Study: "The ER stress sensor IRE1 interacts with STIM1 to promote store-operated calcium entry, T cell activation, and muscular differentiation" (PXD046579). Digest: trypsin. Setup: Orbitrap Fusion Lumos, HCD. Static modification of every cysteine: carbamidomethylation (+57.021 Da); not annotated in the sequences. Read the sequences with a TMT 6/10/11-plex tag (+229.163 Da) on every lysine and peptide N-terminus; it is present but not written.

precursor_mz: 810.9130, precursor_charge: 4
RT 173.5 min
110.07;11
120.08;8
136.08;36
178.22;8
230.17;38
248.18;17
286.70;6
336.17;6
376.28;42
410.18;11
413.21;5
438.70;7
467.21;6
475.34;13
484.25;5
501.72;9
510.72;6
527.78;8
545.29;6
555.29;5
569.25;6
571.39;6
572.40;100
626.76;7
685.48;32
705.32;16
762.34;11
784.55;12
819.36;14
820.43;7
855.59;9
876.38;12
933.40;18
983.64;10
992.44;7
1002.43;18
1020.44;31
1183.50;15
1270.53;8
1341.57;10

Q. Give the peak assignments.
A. y1 (376.28), y2 (475.34), y3 (572.40), y3++ (286.70), y4 (685.48), y5 (784.55), y6 (855.59), y8 (983.64), b5 (545.29), b6 (705.32), b7 (762.34), b8 (819.36), b9 (876.38), b10 (933.40), b11 (1020.44), b12 (1183.50), b13 (1270.53), b14 (1341.57), b11-H2O (1002.43), a11 (992.44), imm Y (136.08), whole tag (230.17)

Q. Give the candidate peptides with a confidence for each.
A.
1. SGGGGCGGGGSYSASSSSAAAAAAAAGAAVLPVK, 0.99